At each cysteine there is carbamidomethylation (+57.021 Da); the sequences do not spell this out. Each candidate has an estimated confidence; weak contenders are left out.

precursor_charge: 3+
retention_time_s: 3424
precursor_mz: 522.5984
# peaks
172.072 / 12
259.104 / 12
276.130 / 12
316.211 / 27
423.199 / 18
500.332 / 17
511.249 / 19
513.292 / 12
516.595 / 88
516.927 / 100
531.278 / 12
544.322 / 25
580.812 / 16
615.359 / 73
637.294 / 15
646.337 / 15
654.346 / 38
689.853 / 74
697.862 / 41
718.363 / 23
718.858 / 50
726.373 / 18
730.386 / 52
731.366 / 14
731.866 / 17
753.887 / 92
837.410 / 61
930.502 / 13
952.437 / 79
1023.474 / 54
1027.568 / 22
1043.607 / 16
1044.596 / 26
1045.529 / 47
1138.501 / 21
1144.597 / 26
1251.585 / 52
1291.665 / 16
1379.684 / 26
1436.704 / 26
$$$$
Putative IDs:
1. NGSFVDVTDADLKGK (99%)
Modified residues: none
Chemical formula: C67H108N18O25
Theoretical neutral mass: 1564.7733 Da
Mass error: +0.0 ppm
Share of listed intensity explained: 83%
Backbone bonds with an ion: 13 of 14
Stretches of unproven order: V7-T8
Explained peaks: 516.927 precursor-NH3+++; 516.595 precursor-H2O+++; 952.437 c9; 689.853 z13++; 615.359 z6; 837.410 c8; 1023.474 c10; 730.386 z7; 1251.585 c12; 718.858 c14++; 1045.529 z10; 697.862 y13++; 654.346 y12++; 316.211 z3; 1436.704 c14; 1144.597 z11; 1379.684 c13; 544.322 z5; 718.363 z14++; 1138.501 c11; 423.199 c4; 726.373 y14++; 1291.665 z12; 580.812 y11++; 637.294 c6; 646.337 z12++; 930.502 z9; 172.072 b2; 276.130 c3; 259.104 b3; 531.278 y10++

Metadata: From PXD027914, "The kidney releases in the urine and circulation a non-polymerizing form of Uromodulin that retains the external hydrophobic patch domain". Recorded for this sample: organism: Homo sapiens; method: Orbitrap Fusion Lumos, trypsin digest, EThcD. Protein cleavage by trypsin. Precursors were fragmented using EThcD.